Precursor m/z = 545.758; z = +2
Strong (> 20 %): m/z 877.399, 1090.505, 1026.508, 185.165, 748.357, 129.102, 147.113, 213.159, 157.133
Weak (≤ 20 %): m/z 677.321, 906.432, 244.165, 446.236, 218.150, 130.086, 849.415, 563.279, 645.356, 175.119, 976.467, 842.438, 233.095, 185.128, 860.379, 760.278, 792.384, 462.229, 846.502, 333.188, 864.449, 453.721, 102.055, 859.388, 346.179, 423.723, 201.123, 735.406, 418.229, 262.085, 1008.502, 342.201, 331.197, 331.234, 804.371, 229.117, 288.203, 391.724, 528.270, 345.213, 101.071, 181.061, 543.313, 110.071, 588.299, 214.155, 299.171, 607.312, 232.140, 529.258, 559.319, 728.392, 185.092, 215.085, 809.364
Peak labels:
147.113,y1 +K
218.150,y2 +A
331.234,y3 +L
607.312,y5 +M[+15.9949]E
735.406,y6 +K
864.449,y7 +E
760.278,b6
129.102,y1-H2O
130.086,y1-NH3
201.123,y2-NH3
543.313,y5-CH4SO
423.723,y7-H2O(2+)
809.364,b7-CH4SO
1090.505,precursor
101.071,immonium Q
102.055,immonium E
Potential peptides:
- [-17.0265]-QDEKM[+15.9949]ELAK (90%)
PTMs: cyclisation to pyroglutamate on the N-terminus and oxidation on M5; Formula: C45H75N11O18S; Calculated mass: 1089.5012 Da; Intensity explained: 26%; Backbone bonds with an ion: 6 of 8

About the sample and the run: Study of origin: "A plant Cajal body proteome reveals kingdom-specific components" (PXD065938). Material from Nicotiana benthamiana was analysed. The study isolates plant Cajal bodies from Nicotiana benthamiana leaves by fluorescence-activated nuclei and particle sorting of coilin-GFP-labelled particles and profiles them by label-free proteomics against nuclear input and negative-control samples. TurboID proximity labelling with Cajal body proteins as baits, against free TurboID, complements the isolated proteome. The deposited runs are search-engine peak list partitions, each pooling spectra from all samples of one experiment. Experimental condition: material: leaf nuclear fractions and isolated Cajal bodies; extract: fluorescence-activated sorted nuclei and particles, crosslink reversed; method: label-free, Orbitrap Exploris 480, top20 HCD; pooled peak list. The peptides result from digestion with trypsin. Where isotope peaks gave a fragment's charge, it was converted to its singly charged m/z.